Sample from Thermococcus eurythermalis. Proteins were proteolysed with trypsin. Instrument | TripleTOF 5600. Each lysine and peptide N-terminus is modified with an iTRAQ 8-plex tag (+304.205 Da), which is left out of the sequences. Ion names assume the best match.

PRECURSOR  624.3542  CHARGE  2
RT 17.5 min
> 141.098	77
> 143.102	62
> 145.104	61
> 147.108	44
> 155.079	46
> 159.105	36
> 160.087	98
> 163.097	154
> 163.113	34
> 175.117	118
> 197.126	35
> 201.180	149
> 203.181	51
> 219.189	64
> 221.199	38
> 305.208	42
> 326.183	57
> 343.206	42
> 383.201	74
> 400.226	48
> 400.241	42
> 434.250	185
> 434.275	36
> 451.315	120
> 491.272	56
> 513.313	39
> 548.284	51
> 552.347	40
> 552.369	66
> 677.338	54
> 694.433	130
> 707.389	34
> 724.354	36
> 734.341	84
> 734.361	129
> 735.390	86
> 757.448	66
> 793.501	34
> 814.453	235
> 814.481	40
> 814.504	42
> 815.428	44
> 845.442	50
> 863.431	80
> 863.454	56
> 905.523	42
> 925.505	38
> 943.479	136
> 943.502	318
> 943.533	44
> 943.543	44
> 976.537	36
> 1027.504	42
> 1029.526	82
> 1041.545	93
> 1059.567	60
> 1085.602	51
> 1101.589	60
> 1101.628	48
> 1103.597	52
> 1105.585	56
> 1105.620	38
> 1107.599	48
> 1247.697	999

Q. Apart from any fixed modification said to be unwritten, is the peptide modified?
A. No, there is none to report.

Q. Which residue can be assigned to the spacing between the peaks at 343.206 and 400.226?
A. The gap is 57.020, which matches glycine (G), residue mass 57.021.

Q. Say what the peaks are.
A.
* 175.12 = y1
* 305.21 = tag ion
* 326.18 = y3-NH3
* 343.21 = y3
* 383.20 = y4-NH3
* 400.23 = y4
* 434.25 = b1
* 491.27 = b2
* 513.31 = y5
* 735.39 = b4
* 814.45 = y8
* 1247.70 = precursor

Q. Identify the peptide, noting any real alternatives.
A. EGPFIGPAR (0.99)

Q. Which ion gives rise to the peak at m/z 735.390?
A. The ion at m/z 735.390 is b4, corresponding to the first 4 residues (EGPF), charge 1+.

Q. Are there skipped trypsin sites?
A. No.